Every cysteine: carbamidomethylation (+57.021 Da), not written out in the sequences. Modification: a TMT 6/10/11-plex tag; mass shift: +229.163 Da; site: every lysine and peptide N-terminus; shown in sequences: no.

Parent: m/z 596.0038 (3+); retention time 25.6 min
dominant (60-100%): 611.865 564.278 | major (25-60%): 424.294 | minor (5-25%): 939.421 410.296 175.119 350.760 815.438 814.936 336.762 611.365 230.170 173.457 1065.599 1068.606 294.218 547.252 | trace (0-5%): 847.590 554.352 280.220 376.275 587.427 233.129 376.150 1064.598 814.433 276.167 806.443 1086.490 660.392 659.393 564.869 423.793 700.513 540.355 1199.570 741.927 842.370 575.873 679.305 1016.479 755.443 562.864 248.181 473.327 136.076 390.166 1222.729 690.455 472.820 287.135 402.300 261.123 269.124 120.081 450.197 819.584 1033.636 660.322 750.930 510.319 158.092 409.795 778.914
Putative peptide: KLFPYDPYER - confident, 99%
Calculated monoisotopic mass: 1784.9867 Da
Precursor error: +1.6 ppm
Matched intensity: 71%
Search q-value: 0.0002
Neutral mass: 1784.990 Da
Residues whose order the peaks leave open: none
Peaks accounted for: 611.87 b6++; 564.28 y4+; 424.29 b3++; 939.42 y7+; 175.12 y1+; 350.76 b2++; 230.17 tag ion; 294.22 b1++; 547.25 y4-NH3+; 554.35 b5++; 587.43 b1+; 233.13 int PY-CO; 376.15 int PYD; 806.44 b9++; 1086.49 y8+; 660.39 b7++; 700.51 b2+; 1199.57 y9+; 741.93 b8++; 842.37 y6+; 679.31 y5+; 136.08 immonium Y; 390.17 int PYE; 1222.73 b6+; 472.82 b4++; 287.14 y2-NH3+; 261.12 int PY; 120.08 immonium F; 450.20 y3-NH3+; 819.58 a3+; 158.09 y1-NH3+

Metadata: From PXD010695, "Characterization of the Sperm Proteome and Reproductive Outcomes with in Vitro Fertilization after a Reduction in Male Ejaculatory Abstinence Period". Sample from Homo sapiens. Enzyme: trypsin. Instrument: Orbitrap Fusion (fragmentation by HCD).